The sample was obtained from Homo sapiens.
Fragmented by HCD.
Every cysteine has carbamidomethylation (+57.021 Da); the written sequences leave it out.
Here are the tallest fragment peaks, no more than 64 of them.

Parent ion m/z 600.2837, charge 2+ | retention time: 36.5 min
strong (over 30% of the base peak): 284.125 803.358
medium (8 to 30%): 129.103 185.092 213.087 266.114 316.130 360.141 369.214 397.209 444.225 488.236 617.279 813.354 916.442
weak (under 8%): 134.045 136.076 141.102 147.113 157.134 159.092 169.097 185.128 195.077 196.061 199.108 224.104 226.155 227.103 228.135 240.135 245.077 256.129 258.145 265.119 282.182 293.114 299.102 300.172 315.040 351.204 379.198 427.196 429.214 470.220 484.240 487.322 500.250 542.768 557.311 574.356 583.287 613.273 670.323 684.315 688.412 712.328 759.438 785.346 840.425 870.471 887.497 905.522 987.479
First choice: DPAIWEKPED
P(correct): 0.99
Modified residues: none
Monoisotopic mass: 1198.5506 Da
Error: +1.9 ppm
Cleavages seen: 8 of 9
From protein: Cytochrome P450 2U1 (CYP2U1, Q7Z449)
Protein positions: 452-461
Measured neutral mass: 1198.553 Da
Fragment assignments: 134.045 = y1; 141.102 = internal-PA-CO; 157.134 = internal-AI-CO; 159.092 = immonium W; 169.097 = internal-PA; 185.092 = a2; 185.128 = internal-AI; 195.077 = b2-H2O; 199.108 = internal-PE-CO; 213.087 = b2; 226.155 = internal-KP; 227.103 = internal-PE; 240.135 = internal-EK-H2O; 245.077 = y2-H2O; 256.129 = a3; 258.145 = internal-EK; 266.114 = b3-H2O; 282.182 = internal-PAI; 284.125 = b3; 300.172 = internal-IW; 316.130 = internal-WE; 360.141 = y3; 369.214 = a4; 379.198 = b4-H2O; 397.209 = b4; 429.214 = internal-IWE; 444.225 = internal-WEK; 470.220 = y4-H2O; 484.240 = internal-EKPE; 488.236 = y4; 500.250 = internal-AIWE; 542.768 = y9++; 557.311 = internal-IWEK; 583.287 = b5; 617.279 = y5; 712.328 = b6; 785.346 = y6-H2O; 803.358 = y6; 840.425 = b7; 916.442 = y7; 987.479 = y8